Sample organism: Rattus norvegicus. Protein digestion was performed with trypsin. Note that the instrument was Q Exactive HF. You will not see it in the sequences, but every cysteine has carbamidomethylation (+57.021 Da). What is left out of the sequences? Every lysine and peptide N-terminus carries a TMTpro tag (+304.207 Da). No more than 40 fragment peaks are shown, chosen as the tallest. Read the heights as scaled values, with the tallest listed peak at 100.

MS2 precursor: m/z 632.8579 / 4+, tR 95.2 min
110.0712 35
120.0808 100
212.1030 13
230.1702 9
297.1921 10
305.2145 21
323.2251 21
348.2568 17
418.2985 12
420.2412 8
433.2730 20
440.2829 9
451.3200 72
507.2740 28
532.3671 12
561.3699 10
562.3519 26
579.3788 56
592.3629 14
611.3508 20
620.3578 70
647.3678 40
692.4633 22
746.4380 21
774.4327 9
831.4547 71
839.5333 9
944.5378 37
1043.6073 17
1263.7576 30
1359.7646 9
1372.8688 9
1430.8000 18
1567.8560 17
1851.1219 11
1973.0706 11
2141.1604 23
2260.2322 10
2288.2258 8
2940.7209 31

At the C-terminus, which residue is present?
Lysine (K).

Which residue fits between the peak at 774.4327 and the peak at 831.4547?
Peak-to-peak difference 57.0220; matches glycine (G), residue mass 57.0215.

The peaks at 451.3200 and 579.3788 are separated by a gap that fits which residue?
Subtraction gives 128.0588, which matches the residue mass of glutamine (Q) (128.0586).

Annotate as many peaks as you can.
120.0808 (imm(F)) | 212.1030 (PGG internal) | 305.2145 (tag ion) | 420.2412 (b1) | 451.3200 (y1) | 507.2740 (b2) | 561.3699 (y2-18) | 562.3519 (y2-17) | 579.3788 (y2) | 592.3629 (a3) | 620.3578 (b3) | 692.4633 (y3) | 746.4380 (a5) | 774.4327 (b5) | 831.4547 (b6) | 839.5333 (y4) | 944.5378 (b7) | 1043.6073 (b8) | 1567.8560 (y11-17)

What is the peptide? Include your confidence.
DSLPGGIVTDETLSFIQK
Match probability: 0.99

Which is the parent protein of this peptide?
Interleukin-1 receptor accessory protein (Il1rap, F1M9B9), residues 443 to 460.

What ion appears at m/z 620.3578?
m/z 620.3578 is due to b3, that is, the first 3 residues (DSL), charge 1+.